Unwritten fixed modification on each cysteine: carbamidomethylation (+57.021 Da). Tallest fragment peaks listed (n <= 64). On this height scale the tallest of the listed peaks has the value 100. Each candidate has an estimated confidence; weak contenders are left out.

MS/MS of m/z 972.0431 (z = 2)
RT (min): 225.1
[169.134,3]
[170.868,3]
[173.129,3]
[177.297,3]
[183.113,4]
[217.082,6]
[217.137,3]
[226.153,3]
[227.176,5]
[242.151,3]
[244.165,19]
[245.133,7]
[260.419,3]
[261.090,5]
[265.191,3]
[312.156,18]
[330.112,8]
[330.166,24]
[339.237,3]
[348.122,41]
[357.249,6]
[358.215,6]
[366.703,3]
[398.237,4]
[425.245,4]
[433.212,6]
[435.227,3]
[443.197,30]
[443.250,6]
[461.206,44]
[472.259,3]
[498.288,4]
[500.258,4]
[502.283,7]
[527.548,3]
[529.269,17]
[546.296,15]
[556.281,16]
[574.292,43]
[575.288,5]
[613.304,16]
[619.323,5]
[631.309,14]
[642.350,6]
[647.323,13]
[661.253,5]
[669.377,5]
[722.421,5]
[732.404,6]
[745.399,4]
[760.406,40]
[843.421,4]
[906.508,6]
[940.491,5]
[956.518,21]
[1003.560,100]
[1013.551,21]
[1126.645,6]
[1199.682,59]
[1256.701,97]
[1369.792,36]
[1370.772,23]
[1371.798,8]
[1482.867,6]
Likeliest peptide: ISEMLLGPVPPSFAFLPK
Estimated probability: 99%
Modifications: none; Calculated monoisotopic mass: 1942.0638 Da; From protein: tRNA-dihydrouridine(47) synthase [NAD(P)(+)]-like (DUS3L, Q96G46); Protein positions: 626-643; Organism: Homo sapiens
Peak assignments:
  1003.560 y9
  1256.701 y12
  1199.682 y11
  461.206 b4
  574.292 b5
  348.122 internal SEM
  1369.792 y13
  443.197 b4-H2O
  330.166 b3
  244.165 y2
  312.156 b3-H2O
  556.281 b5-H2O
  546.296 a5
  330.112 internal SEM-H2O
  502.283 y9^2
  245.133 internal ML
  433.212 a4
  357.249 y3
  217.082 internal SE
  1482.867 y14
  906.508 y8
  358.215 internal MLL
  722.421 y6
  227.176 internal LL
  261.090 internal EM
  183.113 b2-H2O
  226.153 y2-H2O
  339.237 y3-H2O
  173.129 a2
  217.137 internal ML-CO

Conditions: In terms of species, the sample is from Homo sapiens. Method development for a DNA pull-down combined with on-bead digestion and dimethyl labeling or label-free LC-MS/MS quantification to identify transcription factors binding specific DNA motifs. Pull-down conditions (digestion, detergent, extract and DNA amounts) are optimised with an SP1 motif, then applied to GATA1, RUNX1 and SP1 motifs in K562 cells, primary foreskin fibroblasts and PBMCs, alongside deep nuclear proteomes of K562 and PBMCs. Conditions of this sample: material: peripheral blood mononuclear cell nuclear extract; treatment: none (nuclear proteome); extract: nuclear extract, FASP digest; method: label-free, SAX fractionation; fraction: SAX pH 5. Enzyme: trypsin. Tandem mass spectra were obtained by HCD.